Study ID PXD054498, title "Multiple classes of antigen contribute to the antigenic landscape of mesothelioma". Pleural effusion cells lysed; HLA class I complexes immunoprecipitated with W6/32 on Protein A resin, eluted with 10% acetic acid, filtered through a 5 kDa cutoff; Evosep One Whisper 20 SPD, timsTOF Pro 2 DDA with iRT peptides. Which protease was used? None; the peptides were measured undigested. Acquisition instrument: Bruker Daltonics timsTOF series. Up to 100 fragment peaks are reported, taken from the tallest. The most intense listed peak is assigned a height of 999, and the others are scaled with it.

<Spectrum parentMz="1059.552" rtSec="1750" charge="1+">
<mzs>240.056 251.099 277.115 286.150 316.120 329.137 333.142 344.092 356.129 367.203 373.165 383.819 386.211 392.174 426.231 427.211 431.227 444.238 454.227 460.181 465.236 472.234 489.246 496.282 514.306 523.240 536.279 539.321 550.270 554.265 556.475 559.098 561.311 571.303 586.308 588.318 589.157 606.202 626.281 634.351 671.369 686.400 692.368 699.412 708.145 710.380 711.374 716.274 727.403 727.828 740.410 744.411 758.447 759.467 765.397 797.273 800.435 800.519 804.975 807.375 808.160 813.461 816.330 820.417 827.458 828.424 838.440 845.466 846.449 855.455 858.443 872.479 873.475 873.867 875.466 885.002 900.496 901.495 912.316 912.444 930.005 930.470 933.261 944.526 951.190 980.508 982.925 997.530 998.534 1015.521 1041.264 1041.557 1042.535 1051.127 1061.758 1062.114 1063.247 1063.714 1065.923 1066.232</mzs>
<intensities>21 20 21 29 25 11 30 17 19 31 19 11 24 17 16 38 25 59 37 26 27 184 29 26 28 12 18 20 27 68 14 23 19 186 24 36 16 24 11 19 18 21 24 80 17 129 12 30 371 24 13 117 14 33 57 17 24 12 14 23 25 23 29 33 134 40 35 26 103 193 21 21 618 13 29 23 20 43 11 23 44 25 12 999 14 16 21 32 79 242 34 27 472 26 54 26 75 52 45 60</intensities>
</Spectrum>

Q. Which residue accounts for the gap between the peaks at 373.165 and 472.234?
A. Subtraction gives 99.069, which matches the residue mass of valine (V) (99.068).

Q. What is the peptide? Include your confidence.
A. DVTGVVRQW
Certainty: high
Competing matches: -

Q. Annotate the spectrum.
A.
y2: 333.142
y3: 489.246
y4: 588.318
y6: 744.411
y7: 845.466
y8: 944.526
b4: 373.165
b5: 472.234
b6: 571.303
b7: 727.403
b8: 855.455
y7-H2O: 827.458
y7-NH3: 828.424
b5-H2O: 454.227
b7-NH3: 710.380
b8-NH3: 838.440
a5: 444.238
a7: 699.412
parent-H2O: 1041.557
parent-NH3: 1042.535
b7-NH3 M+1: 711.374

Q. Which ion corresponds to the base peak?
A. It is y8 at m/z 944.526: the last 8 residues (VTGVVRQW), charge 1+.